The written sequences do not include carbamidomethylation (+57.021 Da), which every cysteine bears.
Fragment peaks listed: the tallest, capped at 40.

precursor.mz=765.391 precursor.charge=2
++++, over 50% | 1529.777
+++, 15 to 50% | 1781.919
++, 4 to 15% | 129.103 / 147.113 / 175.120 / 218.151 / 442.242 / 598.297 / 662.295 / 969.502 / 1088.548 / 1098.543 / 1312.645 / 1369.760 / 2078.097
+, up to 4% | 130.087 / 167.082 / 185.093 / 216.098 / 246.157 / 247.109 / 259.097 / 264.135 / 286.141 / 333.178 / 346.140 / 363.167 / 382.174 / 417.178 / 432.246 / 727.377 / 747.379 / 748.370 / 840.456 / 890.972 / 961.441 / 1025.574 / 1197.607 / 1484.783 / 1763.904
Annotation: y1 147.11; y2 218.15; y3 333.18; y4 432.25; y10 1088.55; b4 442.24; b7 727.38; b8 840.46; b9 969.50; b10 1098.54; b11 1197.61; b12 1312.65; y1-H2O 129.10; y1-NH3 130.09; prec 1529.78; internal LN[Deamidated]G 286.14
Best hit: GRLN[Deamidated]GEVIEEVDAK - 98%
Modifications: deamidation on N4; Molecular formula: C64H108N18O25; Share of listed intensity explained: 63%; Cleavages seen: 8 of 13; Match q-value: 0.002; From protein: Vitamin B12-dependent ribonucleotide reductase (nrdJ, A0ABY3YX39); Protein positions: 311-324; Observed mass: 1528.767 Da; Order taken from the database: G1-N4, G5-V7

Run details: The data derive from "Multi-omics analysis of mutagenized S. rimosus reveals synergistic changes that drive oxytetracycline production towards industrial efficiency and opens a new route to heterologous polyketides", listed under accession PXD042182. Source species: Streptomyces rimosus subsp. rimosus. Conditions of this sample: material: cells. Peptides were produced with trypsin as the protease. Spectrometer: Q Exactive HF. Peaks come from MaxQuant's processed lists, in which most multiply charged fragments are given as 1+.